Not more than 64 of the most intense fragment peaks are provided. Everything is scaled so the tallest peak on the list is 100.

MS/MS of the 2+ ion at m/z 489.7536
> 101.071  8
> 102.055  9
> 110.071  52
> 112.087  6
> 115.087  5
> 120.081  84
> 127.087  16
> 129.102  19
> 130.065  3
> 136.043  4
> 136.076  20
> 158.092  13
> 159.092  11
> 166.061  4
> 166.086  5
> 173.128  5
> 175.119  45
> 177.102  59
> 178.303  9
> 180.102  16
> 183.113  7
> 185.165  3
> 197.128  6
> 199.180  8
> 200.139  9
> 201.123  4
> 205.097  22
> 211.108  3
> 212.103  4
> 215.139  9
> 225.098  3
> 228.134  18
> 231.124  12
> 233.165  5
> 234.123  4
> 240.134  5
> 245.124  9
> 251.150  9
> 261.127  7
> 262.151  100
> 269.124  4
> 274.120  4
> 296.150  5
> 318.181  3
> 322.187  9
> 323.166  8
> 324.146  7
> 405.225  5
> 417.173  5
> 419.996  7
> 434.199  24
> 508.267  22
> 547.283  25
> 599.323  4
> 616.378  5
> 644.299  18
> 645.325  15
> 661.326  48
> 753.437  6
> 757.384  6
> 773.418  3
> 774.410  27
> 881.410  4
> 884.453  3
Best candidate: GFLNLGDSR
Chance of being right: 0.99
Elemental formula: C42H67N13O14 | Theoretical neutral mass: 977.4930 Da | Share of listed intensity explained: 57% | Bond coverage: 6 of 8 | Organism: Scylla paramamosain | Observed mass: 977.493 Da
Peak assignments: 262.151 (y2); 120.081 (imm. F); 177.102 (a2); 661.326 (y6); 175.119 (y1); 774.410 (y7); 547.283 (y5); 434.199 (y4); 205.097 (b2); 644.299 (y6-NH3); 228.134 (int(LN)); 158.092 (y1-NH3); 200.139 (int(LN-CO)); 245.124 (y2-NH3); 112.087 (imm. R-NH3); 757.384 (y7-NH3); 417.173 (y4-NH3); 318.181 (b3)

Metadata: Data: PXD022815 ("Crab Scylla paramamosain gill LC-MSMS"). The specimen is from Scylla paramamosain. The digest was prepared with trypsin. These are HCD spectra acquired on Orbitrap Fusion Lumos.